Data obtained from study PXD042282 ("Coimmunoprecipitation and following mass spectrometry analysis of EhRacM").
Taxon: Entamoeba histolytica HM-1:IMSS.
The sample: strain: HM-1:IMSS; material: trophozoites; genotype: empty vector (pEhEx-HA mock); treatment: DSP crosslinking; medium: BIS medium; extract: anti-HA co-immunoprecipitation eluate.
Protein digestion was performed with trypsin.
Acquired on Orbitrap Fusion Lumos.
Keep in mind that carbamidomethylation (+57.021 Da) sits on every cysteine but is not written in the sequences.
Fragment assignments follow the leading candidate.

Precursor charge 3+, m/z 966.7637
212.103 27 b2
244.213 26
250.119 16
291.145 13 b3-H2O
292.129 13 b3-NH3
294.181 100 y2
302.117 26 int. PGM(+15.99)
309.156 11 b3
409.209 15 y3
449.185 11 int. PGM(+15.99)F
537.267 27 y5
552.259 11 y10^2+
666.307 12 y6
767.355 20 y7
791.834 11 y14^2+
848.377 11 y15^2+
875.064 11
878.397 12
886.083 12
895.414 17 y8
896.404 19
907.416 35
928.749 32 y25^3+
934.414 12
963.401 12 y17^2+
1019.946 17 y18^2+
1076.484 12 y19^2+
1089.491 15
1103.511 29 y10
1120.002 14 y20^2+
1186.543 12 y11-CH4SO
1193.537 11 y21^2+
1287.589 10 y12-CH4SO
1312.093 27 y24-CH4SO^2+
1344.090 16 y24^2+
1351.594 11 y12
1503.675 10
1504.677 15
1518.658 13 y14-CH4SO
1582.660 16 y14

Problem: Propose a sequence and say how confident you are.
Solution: NPPGM(+15.99)FSLLDDICATM(+15.99)HAQTEGADFK, 99%